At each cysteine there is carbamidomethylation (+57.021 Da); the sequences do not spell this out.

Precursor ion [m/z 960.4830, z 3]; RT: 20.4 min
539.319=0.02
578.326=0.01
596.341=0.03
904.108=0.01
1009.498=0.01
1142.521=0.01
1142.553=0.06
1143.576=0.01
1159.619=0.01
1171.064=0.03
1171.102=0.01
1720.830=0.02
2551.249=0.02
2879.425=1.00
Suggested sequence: GLTGPIGPP(ox)GPAGAPGDKGEAGPSGPP(ox)GPTGAR [very low]
Precursor neutral mass: 2878.427 Da
Identified fragments: 539.319 (b6), 578.326 (b7-18), 596.341 (b7), 1142.553 (y26^2), 1159.619 (b14), 1171.064 (y27^2), 1720.830 (y19), 2551.249 (y29), 2879.425 (prec)

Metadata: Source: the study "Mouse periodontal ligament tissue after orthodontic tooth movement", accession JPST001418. The material is from Mus musculus. Sample details: strain: C57BL/6J; material: periodontal ligament, distal side (tension); treatment: none (contralateral control molar); time: 14 days. Proteolysis was carried out with trypsin. Tandem mass spectra were obtained on TripleTOF 5600.